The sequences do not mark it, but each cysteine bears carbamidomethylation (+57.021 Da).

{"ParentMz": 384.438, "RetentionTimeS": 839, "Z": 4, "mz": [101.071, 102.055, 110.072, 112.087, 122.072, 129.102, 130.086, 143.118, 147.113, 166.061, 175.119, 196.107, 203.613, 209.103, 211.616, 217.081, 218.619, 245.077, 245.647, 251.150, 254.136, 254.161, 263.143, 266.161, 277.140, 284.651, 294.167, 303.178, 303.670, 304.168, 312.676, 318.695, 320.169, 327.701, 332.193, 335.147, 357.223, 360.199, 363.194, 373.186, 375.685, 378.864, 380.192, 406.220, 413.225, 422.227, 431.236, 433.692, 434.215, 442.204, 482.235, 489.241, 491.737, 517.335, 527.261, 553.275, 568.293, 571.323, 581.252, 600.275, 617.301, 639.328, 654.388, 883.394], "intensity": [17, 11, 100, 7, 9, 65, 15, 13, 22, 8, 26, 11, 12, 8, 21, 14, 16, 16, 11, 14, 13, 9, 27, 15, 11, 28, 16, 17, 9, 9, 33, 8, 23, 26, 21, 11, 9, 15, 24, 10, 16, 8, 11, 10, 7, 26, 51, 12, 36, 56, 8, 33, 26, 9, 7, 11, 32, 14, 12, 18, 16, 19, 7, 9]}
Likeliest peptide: HKSEAVDEAHQQR, 99%
PTMs: none; Matched intensity: 42%; Bonds covered: 9 of 12; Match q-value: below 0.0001; Taxon: Mus musculus; Measured neutral mass: 1533.723 Da
Peak labels: 101.071 = Q immonium | 102.055 = E immonium | 110.072 = H immonium | 112.087 = R-NH3 immonium | 175.119 = y1+ | 266.161 = b2+ | 277.140 = b5++ | 284.651 = y4++ | 303.178 = y2+ | 320.169 = y5++ | 375.685 = y6-H2O++ | 413.225 = y3-H2O+ | 431.236 = y3+ | 433.692 = y7-NH3++ | 442.204 = y7++ | 482.235 = b4+ | 491.737 = y8++ | 527.261 = y9++ | 553.275 = b5+ | 568.293 = y4+ | 639.328 = y5+ | 883.394 = y7+

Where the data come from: The sample was obtained from Mus musculus. The sample: genotype: wild type; material: kidney; extract: integral membrane fraction (carbonate-extracted); time: adult. Digested with trypsin.